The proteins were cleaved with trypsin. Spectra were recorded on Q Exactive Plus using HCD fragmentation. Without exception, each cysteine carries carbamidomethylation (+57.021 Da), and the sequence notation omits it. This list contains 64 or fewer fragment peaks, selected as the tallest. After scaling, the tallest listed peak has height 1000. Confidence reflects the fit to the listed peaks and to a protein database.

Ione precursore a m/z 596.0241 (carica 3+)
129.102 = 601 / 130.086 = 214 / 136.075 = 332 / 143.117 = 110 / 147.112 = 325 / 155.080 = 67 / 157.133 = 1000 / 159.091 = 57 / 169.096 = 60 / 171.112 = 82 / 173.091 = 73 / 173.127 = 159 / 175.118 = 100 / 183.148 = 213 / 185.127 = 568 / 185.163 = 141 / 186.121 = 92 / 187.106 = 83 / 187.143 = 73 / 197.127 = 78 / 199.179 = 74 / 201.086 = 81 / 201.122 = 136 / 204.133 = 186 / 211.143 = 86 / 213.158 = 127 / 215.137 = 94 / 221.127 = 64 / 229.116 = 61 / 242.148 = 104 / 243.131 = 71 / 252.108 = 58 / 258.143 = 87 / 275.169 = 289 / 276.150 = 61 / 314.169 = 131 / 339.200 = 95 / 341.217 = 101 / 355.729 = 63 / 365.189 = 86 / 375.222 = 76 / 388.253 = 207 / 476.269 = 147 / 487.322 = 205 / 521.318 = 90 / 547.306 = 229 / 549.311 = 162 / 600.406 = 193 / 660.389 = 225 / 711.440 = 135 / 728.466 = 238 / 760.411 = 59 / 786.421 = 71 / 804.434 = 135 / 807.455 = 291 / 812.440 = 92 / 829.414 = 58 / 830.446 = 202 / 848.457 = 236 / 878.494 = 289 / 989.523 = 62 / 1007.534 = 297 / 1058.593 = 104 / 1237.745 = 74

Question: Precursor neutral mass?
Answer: Evaluating 3 × (m/z − 1.00728) gives 1785.050 Da.

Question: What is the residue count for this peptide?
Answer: Residue count: 17.

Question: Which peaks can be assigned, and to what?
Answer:
ion	m/z
y1	147.112
y2	204.133
y3	275.169
y4	388.253
y5	487.322
y6	600.406
y7	728.466
y12	1237.745
b2	185.127
b5	549.311
b8	848.457
b10	1058.593
y1-H2O	129.102
y1-NH3	130.086
y2-H2O	186.121
y2-NH3	187.106
y3-NH3	258.143
y7-NH3	711.440
b8-H2O	830.446
a2	157.133
a5	521.318
int. PI-CO	183.148
int. IV-CO	185.163
int. PI	211.143
int. IV	213.158
int. IQ	242.148
int. NH	252.108
int. PIQ	339.200
int. LLN	341.217
int. LNH	365.189

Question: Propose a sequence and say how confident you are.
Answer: ALLNHPTTPIQIVIAGK
Assignment confidence: 99%

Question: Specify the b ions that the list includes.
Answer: b2, b5, b8 and b10.

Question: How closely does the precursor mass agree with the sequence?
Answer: Error -0.4 ppm vs. calculated m/z 596.0244.

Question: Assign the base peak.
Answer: The peak at m/z 157.133 belongs to a2, i.e. the first 2 residues (AL), charge 1+, minus CO.